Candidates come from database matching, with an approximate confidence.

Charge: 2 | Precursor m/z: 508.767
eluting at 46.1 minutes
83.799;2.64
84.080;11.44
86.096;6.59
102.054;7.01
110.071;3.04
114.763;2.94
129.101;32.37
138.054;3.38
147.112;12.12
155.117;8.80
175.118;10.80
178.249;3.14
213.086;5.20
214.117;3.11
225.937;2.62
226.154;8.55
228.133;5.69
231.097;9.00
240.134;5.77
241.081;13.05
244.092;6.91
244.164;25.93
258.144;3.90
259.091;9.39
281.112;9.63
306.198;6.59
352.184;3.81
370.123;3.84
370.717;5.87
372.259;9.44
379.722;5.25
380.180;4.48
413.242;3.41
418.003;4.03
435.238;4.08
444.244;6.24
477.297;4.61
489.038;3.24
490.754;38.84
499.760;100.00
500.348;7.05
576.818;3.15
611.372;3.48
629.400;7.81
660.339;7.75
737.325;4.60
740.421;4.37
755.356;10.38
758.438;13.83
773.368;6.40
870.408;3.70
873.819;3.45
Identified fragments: y1 +K = 147.112 | y2 +P = 244.164 | y3 +K = 372.259 | y4 +K = 500.348 | y5 +E = 629.400 | y6 +E = 758.438 | y6++ = 379.722 | y7++ +E = 444.244 | b2 +EE = 259.091 | b6 = 773.368 | b7 +P = 870.408 | y1-H2O = 129.101 | y2-H2O = 226.154 | y5-H2O++ = 306.198 | y6-H2O = 740.421 | y6-H2O++ = 370.717 | y7-H2O++ = 435.238 | b2-H2O = 241.081 | b3-H2O = 370.123 | b6-H2O = 755.356 | a1 = 102.054 | a2 = 231.097 | precursor-H2O++ = 499.760 | EK-H2O internal = 240.134 | EK internal = 258.144 | imm(K-NH3) = 84.080
Sequence: EEEEKKPK
Estimated probability: 0.99
Next best: none in contention
Formula: C43H73N11O17
Bonds covered: 7 of 7
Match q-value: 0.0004
Observed mass: 1015.519 Da
Residues the ladder does not order: none

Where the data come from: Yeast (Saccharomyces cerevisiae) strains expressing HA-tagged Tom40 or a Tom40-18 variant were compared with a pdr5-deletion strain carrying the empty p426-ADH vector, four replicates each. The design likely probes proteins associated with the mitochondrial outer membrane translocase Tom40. Sample details: organism: Saccharomyces cerevisiae. Digested with trypsin. The peptide ions were fragmented by HCD.